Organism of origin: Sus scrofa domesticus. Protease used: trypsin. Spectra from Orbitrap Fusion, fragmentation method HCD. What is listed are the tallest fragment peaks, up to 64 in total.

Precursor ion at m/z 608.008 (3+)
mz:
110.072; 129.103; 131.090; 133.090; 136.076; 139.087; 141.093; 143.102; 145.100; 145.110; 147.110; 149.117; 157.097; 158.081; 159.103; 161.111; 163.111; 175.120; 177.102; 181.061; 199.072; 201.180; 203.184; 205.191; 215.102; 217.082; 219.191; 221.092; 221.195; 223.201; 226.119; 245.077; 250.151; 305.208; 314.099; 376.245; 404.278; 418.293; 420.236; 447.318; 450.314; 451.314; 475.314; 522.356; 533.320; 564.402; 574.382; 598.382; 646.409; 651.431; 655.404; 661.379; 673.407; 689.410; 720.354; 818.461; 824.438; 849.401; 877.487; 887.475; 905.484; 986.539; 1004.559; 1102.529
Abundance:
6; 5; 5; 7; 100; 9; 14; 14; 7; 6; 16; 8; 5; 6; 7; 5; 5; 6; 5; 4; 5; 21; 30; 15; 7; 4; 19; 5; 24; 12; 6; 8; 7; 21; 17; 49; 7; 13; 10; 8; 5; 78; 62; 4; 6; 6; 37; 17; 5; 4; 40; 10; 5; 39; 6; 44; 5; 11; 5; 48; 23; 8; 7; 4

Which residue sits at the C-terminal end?
Lysine [K].

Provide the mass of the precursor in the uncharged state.
Applying (m/z − 1.00728) × 3 yields 1821.002 Da.

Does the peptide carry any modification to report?
Yes. Mods: an iTRAQ 8-plex tag on the N-terminus and an iTRAQ 8-plex tag on K11.

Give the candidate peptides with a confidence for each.
(+304.21)-AVVDESVYGFK(+304.21)
Chance of being right: 99%
Next best: none

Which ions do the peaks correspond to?
136.076 [imm. Y], 451.314 [y1], 475.314 [b2], 376.245 [b1], 887.475 [b6-H2O], 818.461 [b5], 655.404 [y3], 689.410 [b4], 574.382 [b3], 905.484 [b6], 598.382 [y2], 986.539 [b7-H2O], 245.077 [int. DE], 447.318 [a2], 1004.559 [b7], 215.102 [int. VD], 221.092 [int. YG], 199.072 [int. ES-H2O], 877.487 [a6], 217.082 [int. ES]